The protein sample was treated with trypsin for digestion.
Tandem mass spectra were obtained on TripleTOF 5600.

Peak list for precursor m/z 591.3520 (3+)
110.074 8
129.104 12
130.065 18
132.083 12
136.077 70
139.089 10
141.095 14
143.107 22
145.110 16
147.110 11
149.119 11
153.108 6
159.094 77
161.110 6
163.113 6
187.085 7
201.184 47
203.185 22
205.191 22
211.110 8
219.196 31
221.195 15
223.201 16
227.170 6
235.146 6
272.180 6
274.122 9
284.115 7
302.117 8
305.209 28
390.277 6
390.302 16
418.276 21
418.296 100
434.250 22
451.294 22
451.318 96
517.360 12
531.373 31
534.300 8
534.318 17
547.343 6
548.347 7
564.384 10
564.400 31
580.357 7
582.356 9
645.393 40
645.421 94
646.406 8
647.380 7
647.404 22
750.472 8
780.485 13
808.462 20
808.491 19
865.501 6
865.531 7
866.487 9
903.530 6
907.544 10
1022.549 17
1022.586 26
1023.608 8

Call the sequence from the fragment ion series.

The neutral mass of the precursor (m/z 591.3520, 3+) is 1771.034 Da.

Starting from water plus a proton (19.018), the y series reads from the C-terminus:
y1 451.318: +432.300 = K(+304.21)
y2 564.400: +113.082 = L/I
y3 750.472: +186.072 = W
y4 865.501: +115.029 = D
Step from the last y ion to MH+: 906.54 = a gap, not read here

b ladder (N-terminus first), start = proton (1.007):
b1 418.296: +417.289 = L/I with the terminal +304.21
b2 531.373: +113.077 = L/I
b3 645.421: +114.048 = N
b4 808.491: +163.070 = Y
b5 907.544: +99.053 = V
b6 1022.586: +115.042 = D
(MH+ - H2O) less the final b ion: 731.44 = a gap, not read here

The match is [iTRAQ8plex]-LLNYVDWIK[iTRAQ8plex] (calculated mass 1771.049 Da). The masses do not tell L from I, so that choice is not read from the ladders.

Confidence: almost certain, 99%
Peak identities:
- 418.296: b(1)
- 451.318: y(1)
- 645.421: b(3)
- 159.094: immonium W
- 136.077: immonium Y
- 531.373: b(2)
- 564.400: y(2)
- 305.209: intact tag
- 1022.586: b(6)
- 808.491: b(4)
- 390.302: a(1)
- 780.485: a(4)
- 907.544: b(5)
- 750.472: y(3)
- 865.501: y(4)